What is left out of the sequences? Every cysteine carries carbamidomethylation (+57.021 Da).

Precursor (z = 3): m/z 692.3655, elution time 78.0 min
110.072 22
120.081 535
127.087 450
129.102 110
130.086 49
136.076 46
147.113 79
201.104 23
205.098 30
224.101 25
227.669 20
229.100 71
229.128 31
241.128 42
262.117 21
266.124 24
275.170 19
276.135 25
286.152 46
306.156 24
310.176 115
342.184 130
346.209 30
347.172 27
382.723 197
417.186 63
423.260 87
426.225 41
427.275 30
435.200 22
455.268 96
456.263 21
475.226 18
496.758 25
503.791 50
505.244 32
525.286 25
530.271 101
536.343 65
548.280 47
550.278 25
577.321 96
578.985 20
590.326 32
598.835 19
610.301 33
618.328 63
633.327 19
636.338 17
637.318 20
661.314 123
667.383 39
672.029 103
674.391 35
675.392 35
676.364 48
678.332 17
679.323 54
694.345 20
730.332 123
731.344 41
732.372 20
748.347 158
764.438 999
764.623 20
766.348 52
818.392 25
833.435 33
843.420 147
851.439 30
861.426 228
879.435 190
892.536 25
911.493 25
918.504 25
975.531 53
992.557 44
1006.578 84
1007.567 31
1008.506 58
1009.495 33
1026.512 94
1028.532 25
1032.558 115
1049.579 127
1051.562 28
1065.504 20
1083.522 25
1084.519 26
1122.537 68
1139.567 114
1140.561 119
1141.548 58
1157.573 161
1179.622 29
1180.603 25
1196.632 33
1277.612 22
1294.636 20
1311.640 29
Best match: EPAHLMSLFGGK[Carbamyl]PMIIYK (0.90)
Molecular formula: C96H151N23O24S2 | Precursor mass error: +0.1 ppm | Explained intensity: 68% | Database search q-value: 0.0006 | Species: Homo sapiens | Measured neutral mass: 2074.075 Da | Order not fixed by the main ion series: E1-H4
Ions assigned: 764.438 y6, 120.081 immonium F, 861.426 b8-H2O, 382.723 y6++, 879.435 b8, 748.347 b7-H2O, 342.184 int PMI, 1049.579 y9, 661.314 b6-H2O, 1140.561 b11, 310.176 y2, 1032.558 y9-NH3, 129.102 y1-H2O, 530.271 b5-H2O, 455.268 int PMII, 1026.512 b9, 423.260 y3, 147.113 y1, 229.100 int PM, 1122.537 b11-H2O, 536.343 y4, 417.186 b4-H2O, 618.328 int PMIIY, 1008.506 b9-H2O, 679.323 b6, 975.531 y8-NH3, 766.348 b7, 130.086 y1-NH3, 548.280 b5, 136.076 immonium Y, 286.152 int GGK[Carbamyl], 992.557 y8, 667.383 y5, 1196.632 y10, 590.326 y10-NH3++, 229.128 int GK[Carbamyl], 851.439 a8, 205.098 int FG, 1311.640 b12, 1179.622 y10-NH3, 1084.519 b10 isotope, 918.504 y7-NH3, 550.278 int PAHLM, 1083.522 b10, 818.392 b15-NH3++, 525.286 y9++, 306.156 int PAH, 201.104 int PM-CO, 435.200 b4, 110.072 immonium H, 262.117 int FGG, 1065.504 b10-H2O, 1294.636 b12-NH3, 598.835 y10++

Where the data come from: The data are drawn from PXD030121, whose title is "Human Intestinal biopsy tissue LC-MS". Origin (species): Homo sapiens. Conditions of this sample: material: colon biopsy tissue; clinical group: severe ulcerative colitis; treatment: none (no infliximab history). The peptides come from proteins digested with trypsin. These are HCD spectra acquired on Orbitrap Exploris 480.